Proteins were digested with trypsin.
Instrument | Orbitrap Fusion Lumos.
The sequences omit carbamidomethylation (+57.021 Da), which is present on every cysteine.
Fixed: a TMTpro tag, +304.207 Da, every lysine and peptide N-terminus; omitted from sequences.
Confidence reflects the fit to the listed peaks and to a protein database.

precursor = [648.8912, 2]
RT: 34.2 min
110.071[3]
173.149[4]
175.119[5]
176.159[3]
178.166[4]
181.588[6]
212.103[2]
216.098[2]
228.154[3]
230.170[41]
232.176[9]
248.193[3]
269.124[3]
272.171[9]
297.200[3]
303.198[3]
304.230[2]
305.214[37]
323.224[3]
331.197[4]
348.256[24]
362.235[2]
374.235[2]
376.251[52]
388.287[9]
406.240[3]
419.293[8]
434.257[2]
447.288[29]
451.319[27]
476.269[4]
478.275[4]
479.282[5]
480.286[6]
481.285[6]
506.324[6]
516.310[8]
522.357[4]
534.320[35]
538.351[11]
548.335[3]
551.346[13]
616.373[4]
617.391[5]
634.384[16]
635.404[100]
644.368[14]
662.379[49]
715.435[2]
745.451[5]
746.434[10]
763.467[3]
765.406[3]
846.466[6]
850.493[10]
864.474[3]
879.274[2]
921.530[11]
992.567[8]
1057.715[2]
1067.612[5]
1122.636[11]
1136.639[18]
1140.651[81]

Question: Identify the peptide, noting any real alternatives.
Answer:
  AASQPSK | firm

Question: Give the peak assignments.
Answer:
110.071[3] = ?
173.149[4] = ?
175.119[5] = ?
176.159[3] = ?
178.166[4] = ?
181.588[6] = ?
212.103[2] = ?
216.098[2] = internal SQ
228.154[3] = ?
230.170[41] = ?
232.176[9] = ?
248.193[3] = ?
269.124[3] = ?
272.171[9] = ?
297.200[3] = ?
303.198[3] = ?
304.230[2] = ?
305.214[37] = intact tag
323.224[3] = ?
331.197[4] = ?
348.256[24] = a_1
362.235[2] = ?
374.235[2] = ?
376.251[52] = b_1
388.287[9] = ?
406.240[3] = ?
419.293[8] = a_2
434.257[2] = ?
447.288[29] = b_2
451.319[27] = y_1
476.269[4] = ?
478.275[4] = ?
479.282[5] = ?
480.286[6] = ?
481.285[6] = ?
506.324[6] = a_3
516.310[8] = b_3-H2O
522.357[4] = ?
534.320[35] = b_3
538.351[11] = y_2
548.335[3] = ?
551.346[13] = ?
616.373[4] = ?
617.391[5] = y_3-H2O
634.384[16] = a_4
635.404[100] = y_3
644.368[14] = b_4-H2O
662.379[49] = b_4
715.435[2] = ?
745.451[5] = y_4-H2O
746.434[10] = y_4-NH3
763.467[3] = y_4
765.406[3] = ?
846.466[6] = b_6
850.493[10] = y_5
864.474[3] = ?
879.274[2] = ?
921.530[11] = y_6
992.567[8] = ?
1057.715[2] = ?
1067.612[5] = ?
1122.636[11] = ?
1136.639[18] = ?
1140.651[81] = ?

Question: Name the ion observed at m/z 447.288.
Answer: The peak at m/z 447.288 is b_2: the first 2 residues (AA), charge 1+.

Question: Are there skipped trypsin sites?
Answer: None present.

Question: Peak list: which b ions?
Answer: b1, b2, b3, b4 and b6.

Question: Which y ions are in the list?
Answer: y1, y2, y3, y4, y5 and y6.